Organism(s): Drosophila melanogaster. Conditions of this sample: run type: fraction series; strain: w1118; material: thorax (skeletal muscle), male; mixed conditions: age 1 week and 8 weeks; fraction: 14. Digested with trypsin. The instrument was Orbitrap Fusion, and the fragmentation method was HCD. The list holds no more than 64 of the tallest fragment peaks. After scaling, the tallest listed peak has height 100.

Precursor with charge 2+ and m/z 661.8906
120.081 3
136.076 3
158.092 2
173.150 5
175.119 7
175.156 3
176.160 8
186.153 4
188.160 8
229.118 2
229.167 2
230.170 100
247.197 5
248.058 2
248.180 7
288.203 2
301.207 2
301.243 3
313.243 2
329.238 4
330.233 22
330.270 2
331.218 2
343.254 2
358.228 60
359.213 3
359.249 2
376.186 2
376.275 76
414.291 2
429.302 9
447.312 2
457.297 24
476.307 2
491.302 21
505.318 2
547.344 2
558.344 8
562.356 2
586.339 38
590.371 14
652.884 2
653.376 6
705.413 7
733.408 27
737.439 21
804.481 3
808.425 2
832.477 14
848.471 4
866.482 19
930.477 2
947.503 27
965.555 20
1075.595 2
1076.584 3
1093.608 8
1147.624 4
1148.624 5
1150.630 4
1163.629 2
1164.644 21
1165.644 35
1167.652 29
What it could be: {"[+229.1629]-QVEFVDK[+229.1629]": "99%"}
Share of listed intensity explained: 72%
Bond coverage: 6 of 6
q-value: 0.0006
Peak labels:
120.081 3 imm(F)
136.076 3 ?
158.092 2 ?
173.150 5 ?
175.119 7 ?
175.156 3 ?
176.160 8 ?
186.153 4 ?
188.160 8 ?
229.118 2 int(VE)
229.167 2 ?
230.170 100 cleaved tag
247.197 5 ?
248.058 2 ?
248.180 7 ?
288.203 2 ?
301.207 2 ?
301.243 3 ?
313.243 2 ?
329.238 4 ?
330.233 22 a1
330.270 2 ?
331.218 2 ?
343.254 2 ?
358.228 60 b1
359.213 3 ?
359.249 2 y1-NH3
376.186 2 int(VEF)
376.275 76 y1
414.291 2 ?
429.302 9 a2
447.312 2 ?
457.297 24 b2
476.307 2 ?
491.302 21 y2
505.318 2 ?
547.344 2 ?
558.344 8 a3
562.356 2 ?
586.339 38 b3
590.371 14 y3
652.884 2 p-H2O^2
653.376 6 p-NH3^2
705.413 7 a4
733.408 27 b4
737.439 21 y4
804.481 3 a5
808.425 2 ?
832.477 14 b5
848.471 4 y5-H2O
866.482 19 y5
930.477 2 b6-NH3
947.503 27 b6
965.555 20 y6
1075.595 2 ?
1076.584 3 ?
1093.608 8 ?
1147.624 4 ?
1148.624 5 ?
1150.630 4 ?
1163.629 2 ?
1164.644 21 ?
1165.644 35 ?
1167.652 29 ?